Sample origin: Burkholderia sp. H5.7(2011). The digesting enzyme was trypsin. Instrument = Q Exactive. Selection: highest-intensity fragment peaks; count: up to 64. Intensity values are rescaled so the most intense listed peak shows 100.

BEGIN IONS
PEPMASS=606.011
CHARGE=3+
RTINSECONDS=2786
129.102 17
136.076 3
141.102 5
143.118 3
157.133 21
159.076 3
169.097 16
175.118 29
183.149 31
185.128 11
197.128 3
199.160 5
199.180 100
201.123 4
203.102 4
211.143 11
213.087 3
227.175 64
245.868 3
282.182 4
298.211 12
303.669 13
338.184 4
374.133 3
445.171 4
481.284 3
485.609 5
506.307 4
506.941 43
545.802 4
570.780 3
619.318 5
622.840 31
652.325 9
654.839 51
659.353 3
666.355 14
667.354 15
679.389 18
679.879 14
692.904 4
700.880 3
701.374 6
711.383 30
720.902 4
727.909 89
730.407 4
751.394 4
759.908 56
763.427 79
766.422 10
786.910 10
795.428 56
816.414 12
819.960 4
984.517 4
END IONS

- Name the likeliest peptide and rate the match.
  LIAPIAM(ox)EEGLRFAIR
Posterior probability: 99%

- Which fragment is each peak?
  a2+ (199.180), y13-CH4SO++ (727.909), y14-CH4SO++ (763.427), b2+ (227.175), y14++ (795.428), y13++ (759.908), y11++ (654.839), y13+++ (506.941), y11-CH4SO++ (622.840), internal PI-CO (183.149), y12++ (711.383), y1+ (175.118), internal IA-CO (157.133), internal AP (169.097), b3+ (298.211), internal IA (185.128), internal PI (211.143), y14-NH3++ (786.910), internal AP-CO (141.102), y10++ (619.318), internal IAP (282.182), y9++ (545.802), y4+ (506.307), b9+ (984.517), y13-NH3++ (751.394), y8++ (481.284)